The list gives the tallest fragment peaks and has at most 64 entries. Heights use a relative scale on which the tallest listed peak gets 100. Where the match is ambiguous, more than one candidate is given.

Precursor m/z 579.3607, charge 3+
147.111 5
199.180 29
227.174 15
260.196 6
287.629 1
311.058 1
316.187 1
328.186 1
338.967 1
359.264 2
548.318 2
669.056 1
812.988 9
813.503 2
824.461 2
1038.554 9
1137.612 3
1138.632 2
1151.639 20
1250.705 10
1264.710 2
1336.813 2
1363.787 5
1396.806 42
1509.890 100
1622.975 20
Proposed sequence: ILISLRPQELVDVIK
Reliability: high
Modified residues: none
Chemical formula: C80H142N20O22
Error: -0.3 ppm
Explained intensity: 75%
From protein: Inositol 1,4,5-trisphosphate-gated calcium channel ITPR3 (ITPR3, Q14573)
Protein positions: 2016-2030
Observed mass: 1735.060 Da
Matched peaks:
| m/z | ion |
|---|---|
| 1509.890 | y13 |
| 1396.806 | y12 |
| 199.180 | a2 |
| 1622.975 | y14 |
| 227.174 | b2 |
| 260.196 | y2 |
| 147.111 | y1 |
| 359.264 | y3 |
| 328.186 | LVD internal |

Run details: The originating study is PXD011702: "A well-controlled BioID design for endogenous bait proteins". Origin (species): Homo sapiens. Sample conditions: strain: HCT116; material: cells; treatment: doxorubicin and biotin; dose: doxorubicin 1 µM; biotin 50 µM; time: 24 h; medium: McCoy's 5A with dialyzed FBS; extract: streptavidin enrichment of biotinylated proteins. Peptides were generated by digestion with trypsin. Instrument of acquisition: Q Exactive. Fragment peaks have been charge-reduced to 1+ wherever their charge could be determined.